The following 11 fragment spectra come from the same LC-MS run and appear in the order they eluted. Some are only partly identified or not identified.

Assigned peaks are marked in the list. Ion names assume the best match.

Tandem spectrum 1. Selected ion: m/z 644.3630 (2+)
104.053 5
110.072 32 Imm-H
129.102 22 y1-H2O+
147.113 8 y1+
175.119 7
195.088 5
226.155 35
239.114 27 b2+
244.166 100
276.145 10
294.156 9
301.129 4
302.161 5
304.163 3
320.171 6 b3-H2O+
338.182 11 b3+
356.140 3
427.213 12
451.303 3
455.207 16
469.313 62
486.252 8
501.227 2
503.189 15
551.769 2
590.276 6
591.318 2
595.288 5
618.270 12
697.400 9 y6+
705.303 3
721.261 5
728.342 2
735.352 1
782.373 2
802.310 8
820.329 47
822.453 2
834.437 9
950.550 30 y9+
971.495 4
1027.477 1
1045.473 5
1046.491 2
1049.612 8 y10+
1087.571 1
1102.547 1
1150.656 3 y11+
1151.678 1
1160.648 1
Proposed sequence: HTVPGVPPAREK
Estimated confidence: 90%
Next best: none close
Species: Mus musculus

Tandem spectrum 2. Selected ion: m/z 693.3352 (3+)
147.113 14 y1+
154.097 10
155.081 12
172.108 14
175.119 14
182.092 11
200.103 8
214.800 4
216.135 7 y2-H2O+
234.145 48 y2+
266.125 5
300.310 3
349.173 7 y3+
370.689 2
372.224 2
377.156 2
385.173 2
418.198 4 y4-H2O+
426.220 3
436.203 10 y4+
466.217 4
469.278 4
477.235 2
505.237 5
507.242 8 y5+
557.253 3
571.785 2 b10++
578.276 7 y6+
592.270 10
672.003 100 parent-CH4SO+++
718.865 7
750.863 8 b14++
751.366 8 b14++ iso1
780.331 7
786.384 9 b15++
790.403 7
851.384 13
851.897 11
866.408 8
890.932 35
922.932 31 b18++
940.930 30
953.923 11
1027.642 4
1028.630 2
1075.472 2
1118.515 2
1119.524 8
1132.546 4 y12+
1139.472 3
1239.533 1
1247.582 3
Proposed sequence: RM[Oxidation]RPSSNTPVSEAAAASDSK
Estimated confidence: 90%
Next best: none close

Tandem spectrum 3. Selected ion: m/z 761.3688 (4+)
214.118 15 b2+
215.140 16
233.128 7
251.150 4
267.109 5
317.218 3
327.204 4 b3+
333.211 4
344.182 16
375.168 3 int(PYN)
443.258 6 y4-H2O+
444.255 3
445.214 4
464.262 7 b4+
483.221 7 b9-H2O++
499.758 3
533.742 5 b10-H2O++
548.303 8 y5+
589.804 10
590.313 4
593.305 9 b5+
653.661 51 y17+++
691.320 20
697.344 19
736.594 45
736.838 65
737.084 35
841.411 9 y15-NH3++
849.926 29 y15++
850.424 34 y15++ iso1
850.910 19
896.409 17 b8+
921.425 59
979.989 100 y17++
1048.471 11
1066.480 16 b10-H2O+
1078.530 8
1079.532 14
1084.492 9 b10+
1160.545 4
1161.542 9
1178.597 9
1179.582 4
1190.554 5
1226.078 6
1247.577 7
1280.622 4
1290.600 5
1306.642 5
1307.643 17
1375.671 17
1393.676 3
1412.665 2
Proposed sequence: NVIHESSESTPYNTNHRDATLQSSNLK
Estimated confidence: 90%
Next best: none close

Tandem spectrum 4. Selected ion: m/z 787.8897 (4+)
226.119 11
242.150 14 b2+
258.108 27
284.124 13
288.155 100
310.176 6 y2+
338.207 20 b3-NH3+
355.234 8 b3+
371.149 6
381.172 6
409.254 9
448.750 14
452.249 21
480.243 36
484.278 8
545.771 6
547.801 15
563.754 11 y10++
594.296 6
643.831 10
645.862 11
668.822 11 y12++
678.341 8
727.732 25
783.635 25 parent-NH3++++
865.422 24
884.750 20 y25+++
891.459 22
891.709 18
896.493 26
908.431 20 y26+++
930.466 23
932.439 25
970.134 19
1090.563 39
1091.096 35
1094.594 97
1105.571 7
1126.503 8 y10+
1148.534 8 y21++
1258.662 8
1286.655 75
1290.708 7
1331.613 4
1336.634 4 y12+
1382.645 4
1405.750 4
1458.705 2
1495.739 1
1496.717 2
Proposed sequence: QLLAAGAEVNTKGLDDDTPLHDAANNGHYK
Estimated confidence: 90%
Next best: none close
Species: Mus musculus

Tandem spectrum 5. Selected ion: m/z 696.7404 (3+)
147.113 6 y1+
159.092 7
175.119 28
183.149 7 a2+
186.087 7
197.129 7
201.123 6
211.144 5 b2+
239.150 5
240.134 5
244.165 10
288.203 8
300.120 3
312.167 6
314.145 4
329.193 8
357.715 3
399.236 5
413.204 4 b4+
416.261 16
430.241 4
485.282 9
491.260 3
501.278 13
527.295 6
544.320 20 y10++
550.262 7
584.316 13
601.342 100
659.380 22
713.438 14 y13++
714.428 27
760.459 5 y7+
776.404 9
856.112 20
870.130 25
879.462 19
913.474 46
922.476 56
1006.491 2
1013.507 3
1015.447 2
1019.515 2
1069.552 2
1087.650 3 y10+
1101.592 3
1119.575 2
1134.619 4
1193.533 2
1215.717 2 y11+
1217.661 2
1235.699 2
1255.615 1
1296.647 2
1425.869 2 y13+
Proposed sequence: LPSDLHPIKVVEGVKELSK
Estimated confidence: 90%
Next best: none close
Species: Mus musculus

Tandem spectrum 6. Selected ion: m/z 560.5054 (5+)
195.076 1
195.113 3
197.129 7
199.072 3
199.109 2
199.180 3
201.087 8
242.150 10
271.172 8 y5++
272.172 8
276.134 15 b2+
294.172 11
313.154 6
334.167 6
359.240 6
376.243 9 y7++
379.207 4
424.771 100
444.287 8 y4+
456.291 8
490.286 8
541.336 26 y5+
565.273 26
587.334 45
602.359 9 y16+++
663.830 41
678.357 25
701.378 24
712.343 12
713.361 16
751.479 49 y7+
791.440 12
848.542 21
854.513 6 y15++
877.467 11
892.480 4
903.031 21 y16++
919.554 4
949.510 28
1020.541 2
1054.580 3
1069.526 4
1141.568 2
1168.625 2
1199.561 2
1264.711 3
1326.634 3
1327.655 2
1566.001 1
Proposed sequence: FQESTSEGKPPLEDVFKKPLPPTVK
Estimated confidence: 90%
Next best: none close
Species: Mus musculus
Further peaks fit a co-eluting peptide: KEAGTKEEPVAADVINPMALR (4+, m/z 560.55): 359.240 y3+; 490.286 y4+; 587.334 y5+; 701.378 y6+

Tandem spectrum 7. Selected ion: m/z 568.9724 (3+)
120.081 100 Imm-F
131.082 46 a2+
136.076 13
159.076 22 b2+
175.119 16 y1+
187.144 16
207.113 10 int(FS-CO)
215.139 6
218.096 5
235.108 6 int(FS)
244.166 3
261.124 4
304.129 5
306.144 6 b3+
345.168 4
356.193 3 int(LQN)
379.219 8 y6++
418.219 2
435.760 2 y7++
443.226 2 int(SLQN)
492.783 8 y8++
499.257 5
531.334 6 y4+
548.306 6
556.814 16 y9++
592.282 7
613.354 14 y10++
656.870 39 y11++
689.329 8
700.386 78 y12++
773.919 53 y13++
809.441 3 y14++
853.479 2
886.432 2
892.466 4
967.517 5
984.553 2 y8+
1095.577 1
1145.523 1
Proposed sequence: SAFSSLQNIPESLRR
Estimated confidence: 99%
Next best: none close
Species: Mus musculus

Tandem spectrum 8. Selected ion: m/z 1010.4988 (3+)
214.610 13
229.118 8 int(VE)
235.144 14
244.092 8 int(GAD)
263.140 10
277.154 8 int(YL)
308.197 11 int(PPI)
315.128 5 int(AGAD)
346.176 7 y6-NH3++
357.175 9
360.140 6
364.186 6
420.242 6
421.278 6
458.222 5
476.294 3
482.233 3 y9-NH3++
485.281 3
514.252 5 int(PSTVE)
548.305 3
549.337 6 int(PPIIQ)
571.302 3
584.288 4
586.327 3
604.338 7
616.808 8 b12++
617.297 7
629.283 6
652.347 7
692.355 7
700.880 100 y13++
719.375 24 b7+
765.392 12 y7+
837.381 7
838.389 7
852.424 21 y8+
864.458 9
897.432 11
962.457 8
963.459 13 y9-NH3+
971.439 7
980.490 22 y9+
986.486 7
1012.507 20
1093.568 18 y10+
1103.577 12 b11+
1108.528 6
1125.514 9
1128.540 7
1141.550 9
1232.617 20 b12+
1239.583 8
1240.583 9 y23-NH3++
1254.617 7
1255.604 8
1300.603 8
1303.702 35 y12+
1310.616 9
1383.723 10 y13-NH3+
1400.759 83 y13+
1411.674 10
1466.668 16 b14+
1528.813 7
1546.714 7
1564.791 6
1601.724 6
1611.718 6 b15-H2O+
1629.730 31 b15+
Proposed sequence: KYLAGADPSTVEMCYPPIIQSGGNYNLK
Estimated confidence: 90%
Next best: none close

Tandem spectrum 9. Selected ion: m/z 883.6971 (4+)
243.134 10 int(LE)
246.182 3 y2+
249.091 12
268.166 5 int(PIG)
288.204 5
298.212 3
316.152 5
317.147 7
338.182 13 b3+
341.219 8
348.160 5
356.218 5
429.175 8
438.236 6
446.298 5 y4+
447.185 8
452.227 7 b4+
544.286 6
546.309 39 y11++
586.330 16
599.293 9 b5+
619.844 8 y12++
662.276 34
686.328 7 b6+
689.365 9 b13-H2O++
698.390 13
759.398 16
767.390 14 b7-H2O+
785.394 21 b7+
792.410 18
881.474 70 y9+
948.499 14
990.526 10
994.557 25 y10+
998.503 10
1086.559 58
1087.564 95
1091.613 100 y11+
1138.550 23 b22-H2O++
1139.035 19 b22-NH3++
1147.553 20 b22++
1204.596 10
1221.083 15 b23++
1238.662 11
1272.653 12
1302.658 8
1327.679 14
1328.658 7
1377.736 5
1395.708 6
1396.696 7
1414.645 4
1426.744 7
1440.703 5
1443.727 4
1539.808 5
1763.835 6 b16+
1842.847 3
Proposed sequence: SHLNFSVLESPALHCQPSTSSAFPIGSSGFSLVK
Estimated confidence: 90%
Next best: none close
Species: Mus musculus

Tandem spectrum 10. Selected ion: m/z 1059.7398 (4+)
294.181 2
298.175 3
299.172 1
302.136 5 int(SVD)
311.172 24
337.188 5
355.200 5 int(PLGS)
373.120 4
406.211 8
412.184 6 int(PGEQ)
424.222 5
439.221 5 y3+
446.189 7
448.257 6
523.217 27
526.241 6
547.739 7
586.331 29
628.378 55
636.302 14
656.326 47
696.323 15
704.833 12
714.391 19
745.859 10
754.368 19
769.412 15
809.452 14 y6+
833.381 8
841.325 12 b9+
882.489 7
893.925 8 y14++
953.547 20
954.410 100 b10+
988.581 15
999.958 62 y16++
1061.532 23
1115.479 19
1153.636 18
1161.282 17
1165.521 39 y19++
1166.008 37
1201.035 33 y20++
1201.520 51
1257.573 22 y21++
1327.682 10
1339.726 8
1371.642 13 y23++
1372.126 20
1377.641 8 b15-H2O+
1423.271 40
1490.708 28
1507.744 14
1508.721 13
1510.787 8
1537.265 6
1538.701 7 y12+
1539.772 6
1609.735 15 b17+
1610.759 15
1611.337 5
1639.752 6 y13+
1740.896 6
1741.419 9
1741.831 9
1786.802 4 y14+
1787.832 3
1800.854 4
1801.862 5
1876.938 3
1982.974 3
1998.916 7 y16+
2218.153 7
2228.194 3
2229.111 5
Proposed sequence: APGEQDGDALPLGSSVDILATDDPDFTQDDQQDTRIYEK
Estimated confidence: 90%
Next best: none close
Species: Mus musculus

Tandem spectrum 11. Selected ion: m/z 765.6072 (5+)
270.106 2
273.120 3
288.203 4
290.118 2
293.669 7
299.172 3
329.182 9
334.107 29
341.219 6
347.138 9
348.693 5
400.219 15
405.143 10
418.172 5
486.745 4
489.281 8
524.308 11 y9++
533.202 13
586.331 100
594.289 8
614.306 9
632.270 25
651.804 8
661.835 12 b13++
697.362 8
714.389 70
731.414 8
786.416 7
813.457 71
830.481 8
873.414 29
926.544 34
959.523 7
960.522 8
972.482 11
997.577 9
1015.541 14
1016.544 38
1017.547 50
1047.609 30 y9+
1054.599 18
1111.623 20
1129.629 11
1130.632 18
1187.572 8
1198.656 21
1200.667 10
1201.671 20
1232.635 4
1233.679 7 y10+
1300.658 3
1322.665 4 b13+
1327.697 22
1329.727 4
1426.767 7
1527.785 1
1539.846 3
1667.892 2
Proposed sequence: AGQGPKHPTGPFFPVLSKDESTALQWPSELLIFTK
Estimated confidence: 60%
Next best: none close

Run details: The sample was taken from Mus musculus. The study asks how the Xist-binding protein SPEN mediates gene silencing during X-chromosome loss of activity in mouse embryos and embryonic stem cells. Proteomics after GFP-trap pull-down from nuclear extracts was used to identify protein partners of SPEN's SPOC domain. Experimental condition: material: nuclear extract; extract: GFP-trap immunoprecipitate. The proteins were cleaved with trypsin. Fragmentation: HCD; instrument: Q Exactive HF-X.